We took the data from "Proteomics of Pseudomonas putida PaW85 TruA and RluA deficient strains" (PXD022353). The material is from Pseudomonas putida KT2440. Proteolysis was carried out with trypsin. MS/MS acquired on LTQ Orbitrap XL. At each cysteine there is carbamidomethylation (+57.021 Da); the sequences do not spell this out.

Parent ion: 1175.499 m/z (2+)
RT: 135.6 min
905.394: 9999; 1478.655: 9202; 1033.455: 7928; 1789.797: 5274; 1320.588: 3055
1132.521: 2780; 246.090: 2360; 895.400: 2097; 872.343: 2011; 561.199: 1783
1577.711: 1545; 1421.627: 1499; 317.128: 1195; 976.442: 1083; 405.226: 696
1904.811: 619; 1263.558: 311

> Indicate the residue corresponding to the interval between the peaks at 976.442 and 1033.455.
The spacing of 57.013 matches glycine (G), whose residue mass is 57.021.

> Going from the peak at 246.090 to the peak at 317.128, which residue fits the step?
Observed 71.038, residue mass 71.037, matched to alanine (A).

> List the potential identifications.
MNAEDPDVGTGMVGAPACGDVMR, probability 99%

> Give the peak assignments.
246.090 = b2 | 317.128 = b3 | 405.226 = y3 | 561.199 = b5 | 872.343 = b8 | 895.400 = y18^2 | 905.394 = y8 | 976.442 = y9 | 1033.455 = y10 | 1132.521 = y11 | 1263.558 = y12 | 1320.588 = y13 | 1421.627 = y14 | 1478.655 = y15 | 1577.711 = y16 | 1789.797 = y18 | 1904.811 = y19

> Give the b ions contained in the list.
b2, b3, b5 and b8.

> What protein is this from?
Iron-sulfur cluster assembly scaffold protein IscU (iscU, Q88PK7), residues 20 to 42.